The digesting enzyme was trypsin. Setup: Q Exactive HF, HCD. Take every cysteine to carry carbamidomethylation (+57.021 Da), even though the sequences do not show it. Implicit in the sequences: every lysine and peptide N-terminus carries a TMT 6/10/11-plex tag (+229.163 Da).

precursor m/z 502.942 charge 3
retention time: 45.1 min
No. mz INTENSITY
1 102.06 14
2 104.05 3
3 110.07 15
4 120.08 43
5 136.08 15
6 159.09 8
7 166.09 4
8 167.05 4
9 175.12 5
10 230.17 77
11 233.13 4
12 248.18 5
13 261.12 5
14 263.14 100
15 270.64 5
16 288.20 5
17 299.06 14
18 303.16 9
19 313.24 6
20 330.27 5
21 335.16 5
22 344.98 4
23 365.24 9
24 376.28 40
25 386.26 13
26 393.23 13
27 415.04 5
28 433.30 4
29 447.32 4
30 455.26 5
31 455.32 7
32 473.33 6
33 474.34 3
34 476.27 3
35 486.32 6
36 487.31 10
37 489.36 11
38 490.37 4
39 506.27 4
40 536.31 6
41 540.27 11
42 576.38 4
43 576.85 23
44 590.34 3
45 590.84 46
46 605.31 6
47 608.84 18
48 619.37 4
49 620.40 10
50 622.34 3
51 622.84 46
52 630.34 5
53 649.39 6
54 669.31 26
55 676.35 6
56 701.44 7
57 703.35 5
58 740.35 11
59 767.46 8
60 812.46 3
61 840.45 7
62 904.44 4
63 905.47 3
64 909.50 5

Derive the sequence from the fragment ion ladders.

For precursor m/z 502.942 and charge 3+: neutral mass 1505.804 Da.

y series | from C-terminus | start H2O + H+ (19.018):
y1 166.09: +147.07 = F
y2 263.14: +97.05 = P
y3 620.40: +357.26 = K(+229.16)
y4 767.46: +147.06 = F
The whole peptide (MH+) lies 739.35 above the last y ion, matching a gap that this step does not resolve

In the b series, reading runs from the N-terminus and begins at a proton (1.007):
b1 393.23: +392.22 = Y with the terminal +229.16
b2 540.27: +147.04 = M(+15.99)
b3 669.31: +129.04 = E
b4 740.35: +71.04 = A

Peptide match YM(ox)EAFKPF; calc. mass 1505.799 Da.

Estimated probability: 99%
Peak labels:
263.14 → y2
230.17 → intact tag
622.84 → b6 2+
120.08 → imm. F
669.31 → b3
136.08 → imm. Y
102.06 → imm. E
393.23 → b1
740.35 → b4
540.27 → b2
620.40 → y3
365.24 → a1
767.46 → y4
676.35 → b4-CH4SO
605.31 → b3-CH4SO
166.09 → y1
476.27 → b2-CH4SO
104.05 → imm. M